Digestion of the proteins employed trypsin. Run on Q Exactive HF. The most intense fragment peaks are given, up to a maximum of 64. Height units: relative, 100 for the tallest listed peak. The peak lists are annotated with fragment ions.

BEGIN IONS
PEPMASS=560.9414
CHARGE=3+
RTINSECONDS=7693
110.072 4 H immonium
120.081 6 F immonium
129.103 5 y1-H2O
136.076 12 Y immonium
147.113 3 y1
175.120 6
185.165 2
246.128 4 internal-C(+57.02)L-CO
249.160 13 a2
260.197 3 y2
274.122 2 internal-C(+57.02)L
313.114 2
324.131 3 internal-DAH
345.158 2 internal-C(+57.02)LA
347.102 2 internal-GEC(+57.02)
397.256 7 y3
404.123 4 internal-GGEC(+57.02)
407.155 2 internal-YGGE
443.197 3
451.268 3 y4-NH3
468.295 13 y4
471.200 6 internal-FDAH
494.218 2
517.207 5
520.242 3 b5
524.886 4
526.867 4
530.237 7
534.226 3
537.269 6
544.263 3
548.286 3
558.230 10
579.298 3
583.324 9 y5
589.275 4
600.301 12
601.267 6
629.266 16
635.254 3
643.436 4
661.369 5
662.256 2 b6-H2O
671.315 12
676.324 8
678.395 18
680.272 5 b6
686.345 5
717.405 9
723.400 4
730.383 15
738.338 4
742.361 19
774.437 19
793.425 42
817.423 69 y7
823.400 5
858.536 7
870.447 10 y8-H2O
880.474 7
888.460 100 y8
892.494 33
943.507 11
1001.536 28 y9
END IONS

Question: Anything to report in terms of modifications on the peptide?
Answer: Yes, modified as follows: carbamidomethylation on C6.

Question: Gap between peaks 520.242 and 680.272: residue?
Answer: Here the gap is 160.030, a match for cysteine (C) with carbamidomethylation with its residue mass of 160.031.

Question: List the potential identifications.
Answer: LYGGEC(+57.02)LASFDAHLK [high]

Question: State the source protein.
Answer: HEAT repeat-containing protein (BN1205_106360, B6KR25, Toxoplasma gondii), residues 934 to 948.